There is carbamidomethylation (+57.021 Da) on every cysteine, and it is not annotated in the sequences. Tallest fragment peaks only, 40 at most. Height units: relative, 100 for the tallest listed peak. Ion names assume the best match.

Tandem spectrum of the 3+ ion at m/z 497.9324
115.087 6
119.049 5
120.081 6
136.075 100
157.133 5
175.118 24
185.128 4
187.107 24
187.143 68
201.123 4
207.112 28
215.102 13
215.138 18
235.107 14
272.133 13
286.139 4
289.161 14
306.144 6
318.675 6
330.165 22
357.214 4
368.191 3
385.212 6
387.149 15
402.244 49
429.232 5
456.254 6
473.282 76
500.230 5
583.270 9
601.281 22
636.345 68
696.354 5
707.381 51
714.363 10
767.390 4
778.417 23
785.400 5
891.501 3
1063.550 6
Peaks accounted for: immonium Y = 136.075, y4+ = 473.282, a2+ = 187.143, y5+ = 636.345, y6+ = 707.381, y3+ = 402.244, AY-CO internal = 207.112, DV-CO internal = 187.107, y1+ = 175.118, y7+ = 778.417, b3+ = 330.165, b6+ = 601.281, b2+ = 215.138, DVGD internal = 387.149, y2+ = 289.161, AY internal = 235.107, y2-NH3+ = 272.133, DV internal = 215.102, b7+ = 714.363, b6-H2O+ = 583.270, y4-NH3+ = 456.254, AAY internal = 306.144, y5++ = 318.675, y10+ = 1063.550, b7-H2O+ = 696.354, b4+ = 429.232, IA-CO internal = 157.133, b8+ = 785.400, GDI internal = 286.139, IA internal = 185.128, b8-H2O+ = 767.390, y8+ = 891.501
Suggested sequence: TLDVGDIAAYALNR - near certain
PTMs: none
Molecular formula: C65H106N18O22
Precursor error: +1.6 ppm
Cleavages seen: 11 of 13
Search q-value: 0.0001

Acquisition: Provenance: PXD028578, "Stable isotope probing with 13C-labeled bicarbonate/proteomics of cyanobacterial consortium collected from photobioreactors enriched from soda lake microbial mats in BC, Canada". Cell pellets lysed in SDT buffer with bead beating and heating; FASP tryptic digestion; nanoLC on 50 cm PepMap C18 column, 260 min gradient, Q Exactive Plus Orbitrap; 13C/12C of peptides by Calis-p. Conditions of this sample: organism: cyanobacterial consortium (Candidatus Phormidium alkaliphilum with heterotrophic bacteria); material: cell pellet; treatment: 13C-bicarbonate (2% 13C); setting: stirred photobioreactor, 16:8 h light:dark. Digested with trypsin. MS2 fragmentation method: HCD.